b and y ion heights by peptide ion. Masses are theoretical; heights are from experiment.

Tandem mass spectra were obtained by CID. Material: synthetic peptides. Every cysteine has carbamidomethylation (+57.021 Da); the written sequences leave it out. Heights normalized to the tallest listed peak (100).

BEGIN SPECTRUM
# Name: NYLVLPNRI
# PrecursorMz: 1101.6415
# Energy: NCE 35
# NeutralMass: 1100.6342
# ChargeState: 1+
mz	height	Ion
391.198	92	b3
402.246	1	y3
490.266	44	b4
499.299	56	y4
603.350	18	b5
612.383	32	y5
700.403	3	b6
711.451	22	y6
814.446	1	b7
824.535	19	y7
970.547	100	b8
987.599	23	y8
END SPECTRUM

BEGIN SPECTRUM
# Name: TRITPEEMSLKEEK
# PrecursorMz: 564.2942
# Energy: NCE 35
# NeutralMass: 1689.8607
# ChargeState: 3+
mz	height	Ion
186.124	1	b3(2+)
203.103	1	y3(2+)
236.648	1	b4(2+)
258.156	36	b2
267.150	1	y4(2+)
276.155	37	y2
285.174	2	b5(2+)
323.692	3	y5(2+)
349.695	5	b6(2+)
367.208	11	y6(2+)
371.240	3	b3
405.198	13	y3
414.217	17	b7(2+)
432.728	30	y7(2+)
472.288	41	b4
479.737	10	b8(2+)
497.250	27	y8(2+)
523.253	8	b9(2+)
533.293	22	y4
569.341	1	b5
579.795	1	b10(2+)
610.297	8	y10(2+)
643.842	9	b11(2+)
646.377	19	y5
660.821	3	y11(2+)
698.383	52	b6
708.364	100	b12(2+)
717.363	6	y12(2+)
733.409	54	y6
772.885	55	b13(2+)
795.414	2	y13(2+)
827.426	71	b7
864.450	22	y7
958.466	13	b8
993.492	8	y8
1045.498	8	b9
1122.535	1	y9
1158.582	19	b10
1219.588	1	y10
1286.677	1	b11
1320.635	1	y11
1415.720	1	b12
END SPECTRUM

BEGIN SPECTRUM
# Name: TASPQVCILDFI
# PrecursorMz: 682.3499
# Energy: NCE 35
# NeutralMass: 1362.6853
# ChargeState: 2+
mz	height	Ion
260.124	5	b3
279.170	14	y2
357.177	1	b4
394.197	13	y3
485.235	8	b5
507.281	27	y4
584.304	71	b6
620.365	21	y5
744.334	10	b7
780.396	100	y6
857.419	20	b8
879.464	10	y7
970.503	20	b9
1007.523	1	y8
1085.530	25	b10
1104.576	9	y9
1191.608	1	y10
1232.598	6	b11
1262.645	1	y11
END SPECTRUM

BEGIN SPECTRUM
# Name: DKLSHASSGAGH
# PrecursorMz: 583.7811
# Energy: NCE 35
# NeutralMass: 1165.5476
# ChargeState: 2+
mz	height	Ion
213.098	9	y2
244.129	5	b2
258.114	2	y6(2+)
284.135	3	y3
341.157	7	y4
357.213	8	b3
362.162	5	y8(2+)
370.190	2	b7(2+)
405.678	3	y9(2+)
428.189	14	y5
442.217	8	b9(2+)
444.245	11	b4
462.220	18	y10(2+)
477.736	15	b10(2+)
506.246	30	b11(2+)
515.221	53	y6
526.268	100	y11(2+)
581.304	1	b5
586.258	1	y7
652.341	12	b6
723.317	21	y8
739.373	13	b7
810.349	24	y9
826.405	4	b8
883.427	3	b9
923.433	16	y10
954.464	6	b10
1011.485	33	b11
1051.528	1	y11
END SPECTRUM

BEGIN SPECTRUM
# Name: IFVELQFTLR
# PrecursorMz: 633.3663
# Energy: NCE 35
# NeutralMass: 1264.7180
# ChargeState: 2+
mz	height	Ion
261.160	35	b2
288.203	32	y2
360.228	14	b3
389.235	64	y6(2+)
389.251	64	y3
453.756	2	y7(2+)
489.271	14	b4
503.290	27	y8(2+)
536.319	65	y4
576.824	99	y9(2+)
602.355	100	b5
664.378	65	y5
730.413	74	b6
777.462	40	y6
877.482	60	b7
906.504	70	y7
978.529	27	b8
1005.573	99	y8
1091.614	13	b9
1152.641	3	y9
END SPECTRUM

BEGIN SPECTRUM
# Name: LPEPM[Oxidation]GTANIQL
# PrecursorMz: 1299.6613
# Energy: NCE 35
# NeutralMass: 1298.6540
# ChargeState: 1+
mz	height	Ion
487.287	1	y4
558.325	2	y5
584.275	6	b5
641.296	2	b6
716.394	4	y7
742.344	6	b7
813.381	10	b8
863.429	17	y8
927.424	30	b9
960.482	100	y9
1040.508	59	b10
1089.525	5	y10
1168.567	42	b11
1186.577	12	y11
END SPECTRUM

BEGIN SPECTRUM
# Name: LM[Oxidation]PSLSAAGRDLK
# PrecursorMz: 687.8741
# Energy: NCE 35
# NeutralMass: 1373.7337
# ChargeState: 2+
mz	height	Ion
260.197	21	y2
261.127	16	b2
330.195	2	y6(2+)
358.180	3	b3
375.224	3	y3
409.230	6	y8(2+)
445.212	5	b4
500.766	2	b10(2+)
509.288	5	y10(2+)
531.325	4	y4
557.814	100	y11(2+)
558.279	35	b11(2+)
558.296	35	b5
588.346	5	y5
631.332	16	y12(2+)
645.328	9	b6
659.383	42	y6
716.365	2	b7
730.421	3	y7
787.402	1	b8
817.453	19	y8
844.423	1	b9
930.537	6	y9
1000.524	7	b10
1017.569	9	y10
1114.621	52	y11
1115.551	73	b11
1228.635	10	b12
1261.657	1	y12
END SPECTRUM

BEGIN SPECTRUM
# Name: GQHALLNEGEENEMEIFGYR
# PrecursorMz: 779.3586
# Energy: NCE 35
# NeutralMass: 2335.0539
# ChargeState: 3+
mz	height	Ion
254.137	1	b5(2+)
323.146	1	b3
328.182	2	y5(2+)
338.182	11	y2
367.701	1	b7(2+)
394.183	4	b4
395.204	55	y3
432.222	2	b8(2+)
458.223	4	y7(2+)
507.267	8	b5
522.745	4	y8(2+)
525.254	9	b10(2+)
542.272	100	y4
579.766	7	y9(2+)
589.775	13	b11(2+)
620.352	14	b6
644.287	10	y10(2+)
646.797	22	b12(2+)
655.356	51	y5
711.318	77	b13(2+)
734.394	19	b7
737.319	19	y12(2+)
784.399	25	y6
801.841	7	y13(2+)
841.360	51	b15(2+)
858.862	10	y14(2+)
863.437	12	b8
897.902	65	b16(2+)
915.404	79	y15(2+)
915.439	79	y7
920.458	9	b9
971.436	66	b17(2+)
971.946	66	y16(2+)
999.947	29	b18(2+)
1007.465	5	y17(2+)
1044.482	22	y8
1049.501	12	b10
1075.994	4	y18(2+)
1081.478	38	b19(2+)
1158.525	16	y9
1178.544	10	b11
1287.567	6	y10
1292.587	1	b12
1421.629	1	b13
1473.631	1	y12
1552.670	1	b14
END SPECTRUM

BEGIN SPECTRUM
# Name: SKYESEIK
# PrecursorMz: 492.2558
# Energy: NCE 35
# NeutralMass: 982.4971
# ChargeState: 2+
mz	height	Ion
147.113	2	y1
216.134	19	b2
260.197	22	y2
298.140	1	b5(2+)
303.161	1	y5(2+)
379.198	7	b3
384.692	1	y6(2+)
389.239	1	y3
419.203	1	b7(2+)
476.271	11	y4
508.240	4	b4
595.272	1	b5
605.314	20	y5
724.315	21	b6
768.377	100	y6
837.399	8	b7
896.472	1	y7
END SPECTRUM

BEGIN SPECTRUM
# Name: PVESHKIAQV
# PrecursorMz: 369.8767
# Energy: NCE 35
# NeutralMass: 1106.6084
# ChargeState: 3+
mz	height	Ion
118.086	16	y1
197.128	12	b2
246.145	2	y2
275.635	14	b5(2+)
279.684	1	y5(2+)
317.182	1	y3
326.171	14	b3
339.682	14	b6(2+)
348.214	1	y6(2+)
391.730	23	y7(2+)
396.224	7	b7(2+)
413.203	1	b4
430.266	4	y4
431.743	17	b8(2+)
456.251	16	y8(2+)
495.772	100	b9(2+)
505.785	29	y9(2+)
550.262	3	b5
558.361	9	y5
678.357	1	b6
695.420	1	y6
782.452	1	y7
791.441	1	b7
862.478	1	b8
END SPECTRUM

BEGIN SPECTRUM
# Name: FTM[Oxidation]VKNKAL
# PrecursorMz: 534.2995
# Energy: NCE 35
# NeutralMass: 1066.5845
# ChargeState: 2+
mz	height	Ion
203.139	7	y2
223.142	1	y4(2+)
249.123	6	b2
287.190	1	y5(2+)
331.234	2	y3
336.724	1	y6(2+)
369.186	1	b6(2+)
396.159	8	b3
410.241	20	y7(2+)
433.234	23	b7(2+)
445.277	8	y4
460.765	20	y8(2+)
468.752	100	b8(2+)
495.227	8	b4
573.372	10	y5
623.322	2	b5
672.440	11	y6
737.365	5	b6
819.476	8	y7
865.460	10	b7
920.523	1	y8
936.497	2	b8
END SPECTRUM